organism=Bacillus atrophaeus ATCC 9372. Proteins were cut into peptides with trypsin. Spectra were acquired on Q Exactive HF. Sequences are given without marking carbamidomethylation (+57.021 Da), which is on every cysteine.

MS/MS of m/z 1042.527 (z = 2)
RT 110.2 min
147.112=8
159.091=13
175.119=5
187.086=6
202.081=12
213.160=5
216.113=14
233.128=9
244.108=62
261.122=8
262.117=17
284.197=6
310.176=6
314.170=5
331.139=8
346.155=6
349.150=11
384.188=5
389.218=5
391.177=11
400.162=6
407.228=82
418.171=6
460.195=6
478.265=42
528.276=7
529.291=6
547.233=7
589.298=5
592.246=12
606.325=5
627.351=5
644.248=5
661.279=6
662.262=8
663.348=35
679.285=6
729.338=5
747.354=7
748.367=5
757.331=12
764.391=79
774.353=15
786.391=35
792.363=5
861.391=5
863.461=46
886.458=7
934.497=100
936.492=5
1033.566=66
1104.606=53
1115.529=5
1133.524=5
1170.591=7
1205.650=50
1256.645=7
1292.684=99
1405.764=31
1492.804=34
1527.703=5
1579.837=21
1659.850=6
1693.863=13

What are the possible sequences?
#1 GWFNSSLSTAVAVTGQAPYK: 0.99

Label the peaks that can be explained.
147.112  y1
310.176  y2
407.228  y3
478.265  y4
606.325  y5
663.348  y6
764.391  y7
863.461  y8
934.497  y9
1033.566  y10
1104.606  y11
1205.650  y12
1292.684  y13
1405.764  y14
1492.804  y15
1579.837  y16
1693.863  y17
244.108  b2
391.177  b3
592.246  b5
679.285  b6
792.363  b7
389.218  y3-H2O
589.298  y5-NH3
661.279  b6-H2O
662.262  b6-NH3
774.353  b7-H2O
861.391  b8-H2O
1133.524  b11-NH3
216.113  a2
202.081  internal-NS
233.128  internal-PY-CO
261.122  internal-PY
262.117  internal-FN
331.139  internal-FNS-H2O
349.150  internal-FNS
159.091  imm. W